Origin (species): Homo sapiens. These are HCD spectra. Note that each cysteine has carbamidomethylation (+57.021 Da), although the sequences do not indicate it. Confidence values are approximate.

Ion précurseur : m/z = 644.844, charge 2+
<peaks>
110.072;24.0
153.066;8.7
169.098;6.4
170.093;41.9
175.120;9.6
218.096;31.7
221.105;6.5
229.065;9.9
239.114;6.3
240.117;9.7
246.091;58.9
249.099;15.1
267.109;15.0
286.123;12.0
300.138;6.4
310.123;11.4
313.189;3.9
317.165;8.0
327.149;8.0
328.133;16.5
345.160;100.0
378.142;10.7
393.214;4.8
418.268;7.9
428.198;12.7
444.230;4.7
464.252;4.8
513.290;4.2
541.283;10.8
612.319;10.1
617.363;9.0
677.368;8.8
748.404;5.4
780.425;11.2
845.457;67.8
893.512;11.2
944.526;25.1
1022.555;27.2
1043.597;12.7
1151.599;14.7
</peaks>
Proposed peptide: NMVVPAMQLASK
Assignment confidence: near certain, 99%
Modifications: none; Monoisotopic mass: 1287.6679 Da; Cleavages seen: 6 of 11; Protein: MAU2 chromatid cohesion factor homolog (MAU2, Q9Y6X3); Protein positions: 520-531; Taxon: Homo sapiens; Residues whose order the peaks leave open: N1-M2, M7-Q8, L9-K12
Labelled peaks: 418.27 [y4], 677.37 [y6], 748.40 [y7], 845.46 [y8], 944.53 [y9], 1043.60 [y10], 246.09 [b2], 345.16 [b3], 444.23 [b4], 541.28 [b5], 612.32 [b6], 464.25 [y9-17(2+)], 229.07 [b2-17], 327.15 [b3-18], 328.13 [b3-17], 218.10 [a2], 317.17 [a3], 513.29 [a5], 169.10 [internal PA], 300.14 [internal PAM], 313.19 [internal QLA], 428.20 [internal PAMQ]